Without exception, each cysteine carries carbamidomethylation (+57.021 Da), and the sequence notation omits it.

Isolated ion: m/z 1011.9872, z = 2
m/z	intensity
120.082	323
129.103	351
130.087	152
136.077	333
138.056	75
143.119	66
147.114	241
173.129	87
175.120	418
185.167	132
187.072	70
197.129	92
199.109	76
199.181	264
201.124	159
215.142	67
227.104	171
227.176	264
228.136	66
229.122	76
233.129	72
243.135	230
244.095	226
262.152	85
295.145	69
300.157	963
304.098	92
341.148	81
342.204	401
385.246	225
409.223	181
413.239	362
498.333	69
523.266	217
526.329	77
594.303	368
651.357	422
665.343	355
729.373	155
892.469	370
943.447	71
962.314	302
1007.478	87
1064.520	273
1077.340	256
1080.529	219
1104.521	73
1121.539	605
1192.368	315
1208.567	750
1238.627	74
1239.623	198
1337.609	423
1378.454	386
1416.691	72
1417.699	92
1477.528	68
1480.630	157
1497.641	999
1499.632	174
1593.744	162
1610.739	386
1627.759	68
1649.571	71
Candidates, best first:
* ADLLLCESGGDNLAANFSR	very high, 99%
Elemental formula: C84H135N25O31S | Error: +6.0 ppm | Share of listed intensity explained: 59% | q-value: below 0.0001 | Measured neutral mass: 2021.960 Da | Order not fixed by the main ion series: A1-D2, G10-D11, N12-L13
What each peak is:
120.08,imm F
175.12,y1+
187.07,b2+
199.18,int. LL-CO
227.18,int. LL
228.14,int. NL
262.15,y2+
300.16,b3+
342.20,int. DLL
385.25,a4+
409.22,y3+
413.24,b4+
498.33,a5+
523.27,y4+
526.33,b5+
594.30,y5+
665.34,y6+
892.47,y8+
1064.52,y10+
1104.52,y11-NH3+
1121.54,y11+
1208.57,y12+
1337.61,y13+
1480.63,y14-NH3+
1497.64,y14+
1610.74,y15+

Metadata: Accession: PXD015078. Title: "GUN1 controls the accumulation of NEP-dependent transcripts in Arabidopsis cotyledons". Origin (species): Arabidopsis thaliana. Conditions of this sample: strain: Col-0; genotype: wild type; material: seedlings (cotyledons); treatment: lincomycin; time: 6 days after sowing; extract: soluble protein fraction. Proteins were digested with trypsin. Instrument | Q Exactive.